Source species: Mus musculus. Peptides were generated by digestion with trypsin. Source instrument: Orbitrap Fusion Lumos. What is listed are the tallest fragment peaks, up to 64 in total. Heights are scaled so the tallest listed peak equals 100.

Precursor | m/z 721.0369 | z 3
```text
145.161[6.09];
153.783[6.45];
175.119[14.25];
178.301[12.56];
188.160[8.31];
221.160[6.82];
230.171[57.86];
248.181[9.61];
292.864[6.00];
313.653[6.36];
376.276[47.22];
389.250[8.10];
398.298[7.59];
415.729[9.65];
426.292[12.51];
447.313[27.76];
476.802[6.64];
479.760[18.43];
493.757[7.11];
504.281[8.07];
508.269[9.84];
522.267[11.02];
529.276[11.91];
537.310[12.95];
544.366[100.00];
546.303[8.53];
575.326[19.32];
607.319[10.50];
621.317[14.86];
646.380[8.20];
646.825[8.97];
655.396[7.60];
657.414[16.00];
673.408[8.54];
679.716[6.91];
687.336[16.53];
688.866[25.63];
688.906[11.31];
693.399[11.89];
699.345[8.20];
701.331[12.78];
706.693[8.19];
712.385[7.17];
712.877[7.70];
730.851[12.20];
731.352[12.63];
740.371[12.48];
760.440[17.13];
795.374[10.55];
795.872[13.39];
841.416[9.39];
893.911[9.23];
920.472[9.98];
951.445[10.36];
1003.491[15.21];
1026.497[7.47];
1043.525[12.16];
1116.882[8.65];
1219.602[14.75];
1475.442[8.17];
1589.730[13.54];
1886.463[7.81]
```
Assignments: 376.276 = y1 +K(tmt), 447.313 = y2 +A, 544.366 = y3 +P, 673.408 = y4 +E, 760.440 = y5 +S, 920.472 = y6 +C(cam), 546.303 = b2 +(tmt)-C(cam)R, 493.757 = b6^2, 1043.525 = b7 +G, 522.267 = b7^2, 621.317 = b9^2 +PT, 701.331 = b10^2 +C(cam), 655.396 = y4-H2O, 529.276 = b2-NH3, 740.371 = b4-NH3, 841.416 = b5-NH3, 1026.497 = b7-NH3, 230.171 = whole tag
Top hit: (tmt)-C(cam)RPNTQGPTC(cam)SEPAK(tmt)
P(correct): 99%
Next best: none close
Theoretical neutral mass: 2160.0822 Da | Matched intensity: 45% | Bond coverage: 9 of 14 | From protein: Laminin subunit alpha-5 (Lama5, Q61001) | Location: 855-869 | Protein's organism: Mus musculus | Order not fixed by the main ion series: C1-R2, P3-Q6, P8-T9